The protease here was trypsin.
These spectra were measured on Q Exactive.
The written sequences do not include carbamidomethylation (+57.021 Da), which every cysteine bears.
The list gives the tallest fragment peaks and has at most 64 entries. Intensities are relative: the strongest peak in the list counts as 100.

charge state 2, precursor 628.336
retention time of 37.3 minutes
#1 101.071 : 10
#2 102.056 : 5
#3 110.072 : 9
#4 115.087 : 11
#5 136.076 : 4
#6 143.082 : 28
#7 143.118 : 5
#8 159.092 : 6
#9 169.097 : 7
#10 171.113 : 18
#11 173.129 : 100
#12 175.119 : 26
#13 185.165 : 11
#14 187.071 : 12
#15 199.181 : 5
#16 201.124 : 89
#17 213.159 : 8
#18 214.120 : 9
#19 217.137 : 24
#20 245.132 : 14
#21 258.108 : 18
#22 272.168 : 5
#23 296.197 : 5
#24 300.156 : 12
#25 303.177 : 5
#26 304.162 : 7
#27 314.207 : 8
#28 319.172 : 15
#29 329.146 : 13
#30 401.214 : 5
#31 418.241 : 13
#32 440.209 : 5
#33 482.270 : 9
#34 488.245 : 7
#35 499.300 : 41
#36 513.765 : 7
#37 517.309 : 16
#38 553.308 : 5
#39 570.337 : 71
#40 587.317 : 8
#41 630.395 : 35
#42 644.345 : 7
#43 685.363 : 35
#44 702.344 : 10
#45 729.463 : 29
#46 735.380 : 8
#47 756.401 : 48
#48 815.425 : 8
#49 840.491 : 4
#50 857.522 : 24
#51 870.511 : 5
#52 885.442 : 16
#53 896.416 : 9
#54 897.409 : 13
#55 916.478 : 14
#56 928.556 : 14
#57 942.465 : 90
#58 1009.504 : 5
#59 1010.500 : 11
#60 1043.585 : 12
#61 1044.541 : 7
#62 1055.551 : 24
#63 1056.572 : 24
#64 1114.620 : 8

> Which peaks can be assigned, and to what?
| m/z | ion |
|---|---|
| 175.119 | y1 +R |
| 303.177 | y2 +Q |
| 499.300 | y4 +PV |
| 570.337 | y5 +A |
| 685.363 | y6 +D |
| 756.401 | y7 +A |
| 885.442 | y8 +E |
| 942.465 | y9 +G |
| 1055.551 | y10 +L |
| 201.124 | b2 +SL |
| 314.207 | b3 +L |
| 296.197 | b3-H2O |
| 173.129 | a2 |
| 143.118 | internal LG-CO |
| 169.097 | internal AP |
| 171.113 | internal LG |
| 187.071 | internal GE |
| 258.108 | internal GEA |
| 300.156 | internal LGE |
| 101.071 | imm Q |
| 102.056 | imm E |

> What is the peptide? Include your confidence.
SLLGEADAPVQR
Confidence in the match: 0.99
Competing matches: none
Another precursor seems to contribute: AAADAQVLVVGSR (2+, m/z 628.85): b2 143.082, b3 214.120, y3 319.172, b4 329.146, y4 418.241, y5 517.309, y6 630.395, y7 729.463, y8 857.522, y9 928.556, y10 1043.585, y11 1114.620